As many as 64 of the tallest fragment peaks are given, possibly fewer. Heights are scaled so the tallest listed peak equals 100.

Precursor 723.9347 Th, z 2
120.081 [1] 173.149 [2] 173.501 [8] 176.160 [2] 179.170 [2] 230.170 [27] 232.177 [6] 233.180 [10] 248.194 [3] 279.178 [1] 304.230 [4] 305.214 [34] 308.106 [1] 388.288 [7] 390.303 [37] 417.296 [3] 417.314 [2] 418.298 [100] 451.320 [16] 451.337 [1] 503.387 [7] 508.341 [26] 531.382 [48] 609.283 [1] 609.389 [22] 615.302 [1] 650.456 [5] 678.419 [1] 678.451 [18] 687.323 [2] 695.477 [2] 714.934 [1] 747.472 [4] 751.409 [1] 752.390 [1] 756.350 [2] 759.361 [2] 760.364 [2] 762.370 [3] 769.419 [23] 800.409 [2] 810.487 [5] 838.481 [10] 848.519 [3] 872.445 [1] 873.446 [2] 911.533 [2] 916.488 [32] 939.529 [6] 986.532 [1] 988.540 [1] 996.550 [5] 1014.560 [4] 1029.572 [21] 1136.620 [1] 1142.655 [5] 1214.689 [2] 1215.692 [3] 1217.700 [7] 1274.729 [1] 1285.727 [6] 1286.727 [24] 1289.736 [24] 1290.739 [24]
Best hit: [TMTpro]-LIFC[Carbamidomethyl]TGK[TMTpro] [toss-up]; or [TMTpro]-LLFC[Carbamidomethyl]TGK[TMTpro] [toss-up]
The sequence fits with Ile and with Leu.
Annotated peaks (best match):
120.081 [1] [Imm-F] 173.149 [2] [unknown] 173.501 [8] [unknown] 176.160 [2] [unknown] 179.170 [2] [unknown] 230.170 [27] [unknown] 232.177 [6] [unknown] 233.180 [10] [unknown] 248.194 [3] [unknown] 279.178 [1] [unknown] 304.230 [4] [unknown] 305.214 [34] [tag ion] 308.106 [1] [internal FC[Carbamidomethyl]] 388.288 [7] [unknown] 390.303 [37] [a1] 417.296 [3] [unknown] 417.314 [2] [unknown] 418.298 [100] [b1] 451.320 [16] [y1] 451.337 [1] [unknown] 503.387 [7] [a2] 508.341 [26] [y2] 531.382 [48] [b2] 609.283 [1] [unknown] 609.389 [22] [y3] 615.302 [1] [unknown] 650.456 [5] [a3] 678.419 [1] [unknown] 678.451 [18] [b3] 687.323 [2] [unknown] 695.477 [2] [unknown] 714.934 [1] [p-18(2+)] 747.472 [4] [unknown] 751.409 [1] [y4-18] 752.390 [1] [y4-17] 756.350 [2] [unknown] 759.361 [2] [unknown] 760.364 [2] [unknown] 762.370 [3] [unknown] 769.419 [23] [y4] 800.409 [2] [unknown] 810.487 [5] [a4] 838.481 [10] [b4] 848.519 [3] [unknown] 872.445 [1] [unknown] 873.446 [2] [unknown] 911.533 [2] [a5] 916.488 [32] [y5] 939.529 [6] [b5] 986.532 [1] [unknown] 988.540 [1] [unknown] 996.550 [5] [b6] 1014.560 [4] [unknown] 1029.572 [21] [y6] 1136.620 [1] [unknown] 1142.655 [5] [unknown] 1214.689 [2] [unknown] 1215.692 [3] [unknown] 1217.700 [7] [unknown] 1274.729 [1] [unknown] 1285.727 [6] [unknown] 1286.727 [24] [unknown] 1289.736 [24] [unknown] 1290.739 [24] [unknown]

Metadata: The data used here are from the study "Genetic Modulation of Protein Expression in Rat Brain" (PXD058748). The sample was obtained from Rattus norvegicus. Sample conditions: material: whole brain. Digested with trypsin. Peptides were fragmented with HCD and the spectra were recorded on Orbitrap Fusion.